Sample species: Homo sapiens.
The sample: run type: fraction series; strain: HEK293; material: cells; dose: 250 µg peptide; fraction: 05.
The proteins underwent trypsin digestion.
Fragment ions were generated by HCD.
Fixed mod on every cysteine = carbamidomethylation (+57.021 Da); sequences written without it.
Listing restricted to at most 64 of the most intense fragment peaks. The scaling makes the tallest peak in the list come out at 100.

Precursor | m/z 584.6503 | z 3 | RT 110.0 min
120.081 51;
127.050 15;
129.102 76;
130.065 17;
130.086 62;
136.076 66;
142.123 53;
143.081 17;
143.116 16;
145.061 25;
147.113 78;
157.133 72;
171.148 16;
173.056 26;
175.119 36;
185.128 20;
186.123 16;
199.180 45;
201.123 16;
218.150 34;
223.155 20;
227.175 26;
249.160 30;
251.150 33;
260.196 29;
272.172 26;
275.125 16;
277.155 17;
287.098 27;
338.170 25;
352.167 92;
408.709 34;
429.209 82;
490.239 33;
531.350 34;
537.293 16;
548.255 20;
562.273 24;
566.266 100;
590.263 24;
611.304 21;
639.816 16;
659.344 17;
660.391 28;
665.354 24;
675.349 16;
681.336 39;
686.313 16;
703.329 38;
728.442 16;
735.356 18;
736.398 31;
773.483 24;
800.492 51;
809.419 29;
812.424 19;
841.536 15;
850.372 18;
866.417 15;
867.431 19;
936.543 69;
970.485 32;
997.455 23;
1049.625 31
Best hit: (+42.01)-ALSDHHIYLEGTLLK
Est. probability: 90%
Other candidates: nothing close
Formula: C80H126N20O24
Precursor error: +2.1 ppm
Bonds covered: 10 of 14
Labelled peaks: b5 at 566.266, b6^2 at 352.167, b4 at 429.209, y1 at 147.113, y1-18 at 129.102, y8 at 936.543, imm(Y) at 136.076, y1-17 at 130.086, b12-18^2 at 681.336, b6 at 703.329, b7^2 at 408.709, y5 at 531.350, b8^2 at 490.239, y9 at 1049.625, y2 at 260.196, y6 at 660.391, y7 at 773.483, b10^2 at 611.304, b5-18 at 548.255, b11^2 at 639.816